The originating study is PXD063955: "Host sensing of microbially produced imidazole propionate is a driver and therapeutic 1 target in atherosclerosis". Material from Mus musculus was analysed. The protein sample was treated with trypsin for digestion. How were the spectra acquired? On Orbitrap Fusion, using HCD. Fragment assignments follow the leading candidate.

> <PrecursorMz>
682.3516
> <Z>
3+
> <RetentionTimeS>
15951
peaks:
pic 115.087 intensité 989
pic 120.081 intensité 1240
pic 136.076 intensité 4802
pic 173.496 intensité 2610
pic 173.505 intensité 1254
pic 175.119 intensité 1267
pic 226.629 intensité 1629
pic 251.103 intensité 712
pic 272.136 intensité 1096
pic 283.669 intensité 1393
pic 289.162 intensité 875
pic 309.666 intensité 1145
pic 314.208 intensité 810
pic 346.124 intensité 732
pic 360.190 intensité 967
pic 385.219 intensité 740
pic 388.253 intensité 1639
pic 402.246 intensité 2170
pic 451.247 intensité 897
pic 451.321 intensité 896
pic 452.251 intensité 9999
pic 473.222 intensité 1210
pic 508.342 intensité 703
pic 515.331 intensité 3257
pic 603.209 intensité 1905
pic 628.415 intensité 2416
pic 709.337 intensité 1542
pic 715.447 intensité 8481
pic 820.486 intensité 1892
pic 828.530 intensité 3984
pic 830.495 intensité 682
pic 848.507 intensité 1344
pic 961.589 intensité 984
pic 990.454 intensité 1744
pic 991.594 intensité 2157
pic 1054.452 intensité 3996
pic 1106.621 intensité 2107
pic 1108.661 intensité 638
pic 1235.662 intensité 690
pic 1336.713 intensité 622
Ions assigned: immonium Y = 136.076 | y1 = 175.119 | y2-NH3 = 272.136 | y2 = 289.162 | int(LSL) = 314.208 | int(TED) = 346.124 | y3-NH3 = 385.219 | y3 = 402.246 | b1 = 452.251 | y4 = 515.331 | int(PC(cam)TED) = 603.209 | y5 = 628.415 | b3 = 709.337 | y6 = 715.447 | y7 = 828.530 | b6-CH4SO = 990.454 | y8 = 991.594 | b6 = 1054.452 | y9 = 1106.621 | y10 = 1235.662 | y11 = 1336.713
Best hit: (tmtpro)-M(ox)PC(cam)TEDYLSLILNR (secure, 99%)
Chemical formula: C82[13C]7H146N20[15N]2O28S2
Theoretical neutral mass: 2044.0294 Da
Precursor mass error: +1.7 ppm
Backbone bonds with an ion: 12 of 13
Protein: Albumin (ALB, P02769)
Protein positions: 469-482
Precursor neutral mass: 2044.033 Da
Residues whose order the peaks leave open: P2-C3